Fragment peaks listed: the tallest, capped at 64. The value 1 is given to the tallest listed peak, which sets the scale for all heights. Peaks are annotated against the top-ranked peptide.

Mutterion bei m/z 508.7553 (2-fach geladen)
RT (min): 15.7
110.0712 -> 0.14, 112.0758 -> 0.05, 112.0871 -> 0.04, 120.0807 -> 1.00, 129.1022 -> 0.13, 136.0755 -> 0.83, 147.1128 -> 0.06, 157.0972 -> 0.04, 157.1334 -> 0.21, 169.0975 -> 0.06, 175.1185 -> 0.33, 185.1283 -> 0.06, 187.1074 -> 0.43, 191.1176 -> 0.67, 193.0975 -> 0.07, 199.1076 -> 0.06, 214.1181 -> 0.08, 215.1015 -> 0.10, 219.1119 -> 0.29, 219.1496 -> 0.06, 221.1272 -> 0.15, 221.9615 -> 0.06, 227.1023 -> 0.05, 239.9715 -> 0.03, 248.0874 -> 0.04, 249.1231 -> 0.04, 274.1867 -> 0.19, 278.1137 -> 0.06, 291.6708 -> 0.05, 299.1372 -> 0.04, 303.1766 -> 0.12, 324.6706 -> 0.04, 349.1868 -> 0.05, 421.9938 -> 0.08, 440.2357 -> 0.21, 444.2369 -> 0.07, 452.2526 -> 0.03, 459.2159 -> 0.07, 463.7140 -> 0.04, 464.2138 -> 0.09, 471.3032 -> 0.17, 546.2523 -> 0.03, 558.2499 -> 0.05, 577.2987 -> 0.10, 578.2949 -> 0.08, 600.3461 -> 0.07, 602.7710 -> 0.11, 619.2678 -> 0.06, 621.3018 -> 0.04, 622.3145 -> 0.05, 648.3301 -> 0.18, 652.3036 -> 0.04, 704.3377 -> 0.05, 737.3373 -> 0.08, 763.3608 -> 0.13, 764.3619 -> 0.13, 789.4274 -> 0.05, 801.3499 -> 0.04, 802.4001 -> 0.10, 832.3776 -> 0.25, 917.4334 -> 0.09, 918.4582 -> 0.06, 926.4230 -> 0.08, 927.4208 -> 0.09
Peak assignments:
175.1185 → y1
471.3032 → y4
600.3461 → y5
802.4001 → y7
917.4334 → y8
459.2159 → y8++
215.1015 → b2
291.6708 → y5-H2O++
349.1868 → y6-H2O++
187.1074 → a2
112.0871 → immonium R-NH3
Best match: VDSDEPAKR, confident
Mods: none
Mass error: +2.6 ppm
Intensity explained: 18%
Bonds covered: 5 of 8
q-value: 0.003
Observed mass: 1015.496 Da
Stretches of unproven order: S3-D4, P6-K8

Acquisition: The sample was digested using trypsin. MS/MS on Q Exactive, fragmentation by HCD.